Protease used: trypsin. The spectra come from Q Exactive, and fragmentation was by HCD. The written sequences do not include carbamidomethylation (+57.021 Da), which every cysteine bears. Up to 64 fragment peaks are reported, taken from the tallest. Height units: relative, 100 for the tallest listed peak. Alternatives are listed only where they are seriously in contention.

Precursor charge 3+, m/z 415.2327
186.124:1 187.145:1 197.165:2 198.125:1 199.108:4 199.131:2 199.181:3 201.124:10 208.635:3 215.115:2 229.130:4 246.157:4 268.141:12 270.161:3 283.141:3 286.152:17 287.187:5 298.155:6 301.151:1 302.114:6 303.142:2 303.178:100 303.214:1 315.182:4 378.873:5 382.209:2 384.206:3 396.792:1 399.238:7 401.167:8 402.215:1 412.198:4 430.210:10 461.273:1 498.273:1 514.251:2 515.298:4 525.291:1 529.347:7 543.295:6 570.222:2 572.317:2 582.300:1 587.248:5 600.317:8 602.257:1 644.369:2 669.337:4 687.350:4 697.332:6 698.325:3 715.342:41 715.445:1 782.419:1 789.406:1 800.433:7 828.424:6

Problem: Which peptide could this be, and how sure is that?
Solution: KWDLGDIIGAR
Confidence: very strong

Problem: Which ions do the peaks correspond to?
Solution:
y2 246.157
y3 303.178
y4²⁺ 208.635
y5 529.347
y6 644.369
b2 315.182
b3 430.210
b4 543.295
b5 600.317
b6 715.342
b7 828.424
y2-NH3 229.130
y3-NH3 286.152
y4-NH3 399.238
b2-NH3 298.155
b3-H2O 412.198
b5-H2O 582.300
b6-H2O 697.332
a2 287.187
a3 402.215
a4 515.298
a5 572.317
a6 687.350
a7 800.433
internal WD 302.114
internal DLGD 401.167

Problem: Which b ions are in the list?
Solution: b2, b3, b4, b5, b6 and b7.

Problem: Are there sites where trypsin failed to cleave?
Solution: The count is 1, after K1.

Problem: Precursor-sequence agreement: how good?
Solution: We calculate m/z 415.2313, so the error is +3.4 ppm.